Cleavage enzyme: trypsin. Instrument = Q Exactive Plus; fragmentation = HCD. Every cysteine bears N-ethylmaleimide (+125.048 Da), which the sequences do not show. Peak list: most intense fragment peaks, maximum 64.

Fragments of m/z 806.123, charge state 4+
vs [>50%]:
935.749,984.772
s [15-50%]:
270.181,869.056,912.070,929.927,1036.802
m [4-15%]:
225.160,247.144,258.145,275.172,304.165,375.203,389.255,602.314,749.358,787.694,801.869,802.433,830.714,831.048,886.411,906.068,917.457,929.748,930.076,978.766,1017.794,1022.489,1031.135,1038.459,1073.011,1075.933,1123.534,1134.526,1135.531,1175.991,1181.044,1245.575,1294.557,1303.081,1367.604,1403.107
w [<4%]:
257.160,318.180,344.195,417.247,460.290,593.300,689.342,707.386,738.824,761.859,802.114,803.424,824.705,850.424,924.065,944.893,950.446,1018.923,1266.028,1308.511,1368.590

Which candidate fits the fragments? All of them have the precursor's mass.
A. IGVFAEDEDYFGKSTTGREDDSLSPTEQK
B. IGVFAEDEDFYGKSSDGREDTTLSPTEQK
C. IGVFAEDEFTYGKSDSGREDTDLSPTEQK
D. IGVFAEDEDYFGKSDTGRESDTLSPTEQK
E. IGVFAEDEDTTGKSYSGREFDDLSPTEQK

Candidate E. Number of matched b and y ions: 21 for A, 21 for B, 20 for C, 21 for D and 25 for E.

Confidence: very strong
Assigned peaks:
247.144 int VF
257.160 y2-H2O+
258.145 y2-NH3+
270.181 b3+
275.172 y2+
304.165 int GVF
318.180 int VFA
375.203 int GVFA
389.255 a4+
417.247 b4+
602.314 y5+
689.342 y6+
749.358 y20+++
787.694 y21+++
801.869 prec-NH3++++
802.114 prec-NH3++++ isotope
802.433 y7+
830.714 y22+++
831.048 y22+++ isotope
869.056 y23+++
886.411 y15++
912.070 y24+++
917.457 y8+
929.927 y16++
935.749 y25+++
984.772 y26+++
1017.794 y27+++
1022.489 y18++
1036.802 y28+++
1073.011 y19++
1123.534 y20++
1181.044 y21++
1245.575 y22++
1294.557 y23-NH3++
1303.081 y23++
1367.604 y24++